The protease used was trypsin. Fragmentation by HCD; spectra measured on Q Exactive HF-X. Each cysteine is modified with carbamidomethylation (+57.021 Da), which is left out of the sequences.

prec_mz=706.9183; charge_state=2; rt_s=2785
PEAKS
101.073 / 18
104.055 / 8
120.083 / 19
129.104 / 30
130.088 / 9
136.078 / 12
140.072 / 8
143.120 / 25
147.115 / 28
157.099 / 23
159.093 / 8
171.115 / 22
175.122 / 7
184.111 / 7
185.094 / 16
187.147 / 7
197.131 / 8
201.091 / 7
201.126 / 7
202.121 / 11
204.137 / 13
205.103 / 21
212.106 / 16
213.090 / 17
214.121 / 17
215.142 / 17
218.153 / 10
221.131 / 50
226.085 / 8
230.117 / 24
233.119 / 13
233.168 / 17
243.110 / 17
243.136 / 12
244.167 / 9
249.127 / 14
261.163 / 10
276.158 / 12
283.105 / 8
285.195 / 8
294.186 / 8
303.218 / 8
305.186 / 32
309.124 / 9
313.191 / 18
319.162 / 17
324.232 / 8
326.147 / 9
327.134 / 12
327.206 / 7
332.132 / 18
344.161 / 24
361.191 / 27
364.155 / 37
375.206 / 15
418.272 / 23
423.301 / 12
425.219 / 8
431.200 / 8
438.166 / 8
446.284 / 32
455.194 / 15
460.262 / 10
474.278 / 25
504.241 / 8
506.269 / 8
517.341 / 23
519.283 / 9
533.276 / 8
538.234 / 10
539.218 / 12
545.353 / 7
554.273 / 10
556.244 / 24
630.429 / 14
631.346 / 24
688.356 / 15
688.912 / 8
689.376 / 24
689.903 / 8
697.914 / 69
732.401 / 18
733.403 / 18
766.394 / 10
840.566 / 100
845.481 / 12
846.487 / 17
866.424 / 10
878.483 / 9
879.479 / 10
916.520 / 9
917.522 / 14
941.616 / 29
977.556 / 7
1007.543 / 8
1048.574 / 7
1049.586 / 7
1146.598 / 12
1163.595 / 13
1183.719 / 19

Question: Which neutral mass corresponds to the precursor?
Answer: With 1.00728 as the proton mass, (m/z − 1.00728) × 2 = 1411.822 Da.

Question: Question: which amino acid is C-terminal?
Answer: K (lysine).

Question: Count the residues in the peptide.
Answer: Length: 13 residues.

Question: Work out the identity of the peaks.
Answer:
- a1, 101.073
- y1-18, 129.104
- y1-17, 130.088
- y1, 147.115
- y2-17, 201.126
- a2, 202.121
- b2-18, 212.106
- b2-17, 213.090
- y2, 218.153
- b2, 230.117
- y3, 305.186
- PII internal, 324.232
- b3-18, 326.147
- b3-17, 327.134
- b3, 344.161
- y4, 418.272
- PIIV internal, 423.301
- b4-17, 455.194
- y5, 517.341
- b5-17, 556.244
- y6, 630.429
- precursor-18(2+), 697.914
- y8, 840.566
- b8-18, 878.483
- y9, 941.616
- b9-18, 977.556
- y11, 1183.719

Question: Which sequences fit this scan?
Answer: QTNQTPIIVISAK - almost certain, 99%